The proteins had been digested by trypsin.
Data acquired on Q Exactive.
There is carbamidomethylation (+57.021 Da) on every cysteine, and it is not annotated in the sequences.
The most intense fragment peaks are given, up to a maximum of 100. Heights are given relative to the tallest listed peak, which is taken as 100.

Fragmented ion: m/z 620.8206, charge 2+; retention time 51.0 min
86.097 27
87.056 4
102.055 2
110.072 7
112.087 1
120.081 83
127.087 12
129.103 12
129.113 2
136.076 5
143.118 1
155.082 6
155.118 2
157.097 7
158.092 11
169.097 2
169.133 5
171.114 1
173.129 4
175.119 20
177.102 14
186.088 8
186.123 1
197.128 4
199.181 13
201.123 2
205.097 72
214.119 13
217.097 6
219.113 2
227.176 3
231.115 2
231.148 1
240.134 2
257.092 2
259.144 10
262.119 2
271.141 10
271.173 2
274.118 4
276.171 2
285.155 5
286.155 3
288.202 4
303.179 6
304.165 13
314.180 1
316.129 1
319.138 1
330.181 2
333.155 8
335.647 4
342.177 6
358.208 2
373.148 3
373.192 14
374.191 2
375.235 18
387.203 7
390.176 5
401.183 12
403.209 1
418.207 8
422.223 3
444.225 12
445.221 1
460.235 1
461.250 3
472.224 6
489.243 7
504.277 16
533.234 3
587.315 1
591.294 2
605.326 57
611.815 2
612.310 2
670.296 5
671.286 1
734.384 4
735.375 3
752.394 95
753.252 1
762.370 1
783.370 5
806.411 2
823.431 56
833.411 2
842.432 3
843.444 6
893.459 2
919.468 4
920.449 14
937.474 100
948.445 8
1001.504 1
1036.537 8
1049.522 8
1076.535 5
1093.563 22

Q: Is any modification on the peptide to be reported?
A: No reportable modification.

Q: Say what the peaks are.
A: 86.097 -> Imm-L/I | 87.056 -> Imm-N | 102.055 -> Imm-E | 112.087 -> Imm-R-NH3 | 120.081 -> Imm-F | 129.103 -> int(GV-CO) | 129.113 -> Imm-R | 157.097 -> int(GV) | 158.092 -> y_1-NH3 | 173.129 -> int(SL-CO) | 175.119 -> y_1 | 177.102 -> a_2 | 186.088 -> int(NA) | 186.123 -> int(VN-CO) | 201.123 -> int(SL) | 205.097 -> b_2 | 214.119 -> int(VN) | 219.113 -> int(AF) | 271.141 -> int(GVN) | 271.173 -> y_2-NH3 | 276.171 -> a_3 | 285.155 -> int(VNA) | 286.155 -> b_3-H2O | 288.202 -> y_2 | 304.165 -> b_3 | 333.155 -> int(NAF) | 342.177 -> int(GVNA) | 358.208 -> y_3-NH3 | 375.235 -> y_3 | 401.183 -> b_4-NH3 | 403.209 -> y_7-H2O^2+ | 418.207 -> b_4 | 460.235 -> y_8-H2O^2+ | 461.250 -> a_5 | 472.224 -> b_5-NH3 | 489.243 -> b_5 | 504.277 -> y_4 | 587.315 -> y_5-H2O | 605.326 -> y_5 | 611.815 -> p-H2O^2+ | 612.310 -> p-NH3^2+ | 734.384 -> y_6-H2O | 752.394 -> y_6 | 806.411 -> y_7-NH3 | 823.431 -> y_7 | 919.468 -> y_8-H2O | 920.449 -> y_8-NH3 | 937.474 -> y_8 | 1036.537 -> y_9 | 1076.535 -> y_10-NH3 | 1093.563 -> y_10

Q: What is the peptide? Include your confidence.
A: FGVNAFTESLR, probability 0.99

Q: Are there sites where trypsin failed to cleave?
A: The peptide contains none.

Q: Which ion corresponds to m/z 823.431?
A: The ion y_7 accounts for m/z 823.431: the last 7 residues (AFTESLR), charge 1+.